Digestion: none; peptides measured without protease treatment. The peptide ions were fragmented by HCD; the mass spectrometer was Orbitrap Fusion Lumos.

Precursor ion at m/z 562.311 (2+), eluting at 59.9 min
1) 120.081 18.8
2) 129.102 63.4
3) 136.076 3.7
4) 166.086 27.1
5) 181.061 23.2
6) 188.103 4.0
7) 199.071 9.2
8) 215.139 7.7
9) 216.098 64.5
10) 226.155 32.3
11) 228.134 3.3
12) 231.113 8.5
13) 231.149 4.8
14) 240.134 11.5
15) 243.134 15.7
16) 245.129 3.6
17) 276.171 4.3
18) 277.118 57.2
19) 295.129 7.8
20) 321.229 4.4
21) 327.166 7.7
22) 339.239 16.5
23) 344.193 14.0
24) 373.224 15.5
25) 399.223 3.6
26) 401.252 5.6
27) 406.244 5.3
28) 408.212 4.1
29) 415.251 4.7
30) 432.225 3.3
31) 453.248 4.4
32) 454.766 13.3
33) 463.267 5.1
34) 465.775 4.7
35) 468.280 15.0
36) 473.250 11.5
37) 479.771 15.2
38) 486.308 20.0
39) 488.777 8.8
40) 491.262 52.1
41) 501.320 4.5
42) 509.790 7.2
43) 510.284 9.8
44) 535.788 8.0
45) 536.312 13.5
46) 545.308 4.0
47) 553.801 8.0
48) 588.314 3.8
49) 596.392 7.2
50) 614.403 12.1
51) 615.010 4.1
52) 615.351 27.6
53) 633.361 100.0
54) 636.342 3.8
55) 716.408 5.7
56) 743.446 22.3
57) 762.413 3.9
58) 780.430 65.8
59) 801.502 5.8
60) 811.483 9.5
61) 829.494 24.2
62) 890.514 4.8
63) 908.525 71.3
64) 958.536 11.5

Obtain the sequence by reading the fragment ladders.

Converting the precursor at m/z 562.311 (2+) to neutral mass gives 1122.607 Da.

y series, read from the C-terminus, beginning at water plus a proton (19.018):
y1 166.086: +147.068 = F
y2 295.129: +129.043 = E
y3 408.212: +113.083 = L/I
y4 536.312: +128.100 = K
y5 633.361: +97.049 = P
y6 780.430: +147.069 = F
y7 908.525: +128.095 = K
Last y ion to whole peptide (MH+): 215.09 = a gap, perhaps N + T, or Q + S

b ladder, read from the N-terminal end, beginning with a proton (1.007):
b2 216.098: +215.091 = a gap, perhaps N + T, or Q + S
b3 344.193: +128.095 = K
b4 491.262: +147.069 = F
b5 588.314: +97.052 = P
b6 716.408: +128.094 = K
b7 829.494: +113.086 = L/I
b8 958.536: +129.042 = E
From the last b ion to the whole peptide (MH+, less water): 147.07 = F

These steps get as far as {215.091}KFPKLEF, leaving the gaps open. Each L may be isoleucine.

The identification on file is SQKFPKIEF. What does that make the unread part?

The gap of 215.091 is SQ, calculated 215.091.
Whole peptide: calculated 1122.607 Da, measured 1122.607.

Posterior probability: 99%
Ions assigned:
| m/z | ion |
|---|---|
| 120.081 | immonium F |
| 166.086 | y1+ |
| 188.103 | a2+ |
| 199.071 | b2-NH3+ |
| 215.139 | internal-IE-CO |
| 216.098 | b2+ |
| 226.155 | internal-PK |
| 243.134 | internal-IE |
| 245.129 | internal-FP |
| 276.171 | internal-KF |
| 277.118 | y2-H2O+ |
| 295.129 | y2+ |
| 327.166 | b3-NH3+ |
| 339.239 | internal-PKI |
| 344.193 | b3+ |
| 373.224 | internal-KFP |
| 406.244 | b7-H2O++ |
| 408.212 | y3+ |
| 415.251 | b7++ |
| 454.766 | y7++ |
| 463.267 | a4+ |
| 468.280 | internal-PKIE |
| 473.250 | b4-H2O+ |
| 479.771 | b8++ |
| 486.308 | internal-FPKI |
| 491.262 | b4+ |
| 501.320 | internal-KFPK |
| 509.790 | y8-H2O++ |
| 510.284 | y8-NH3++ |
| 536.312 | y4+ |
| 553.801 | parent-NH3++ |
| 588.314 | b5+ |
| 615.351 | y5-H2O+ |
| 633.361 | y5+ |
| 716.408 | b6+ |
| 762.413 | y6-H2O+ |
| 780.430 | y6+ |
| 801.502 | a7+ |
| 811.483 | b7-H2O+ |
| 829.494 | b7+ |
| 890.514 | y7-H2O+ |
| 908.525 | y7+ |
| 958.536 | b8+ |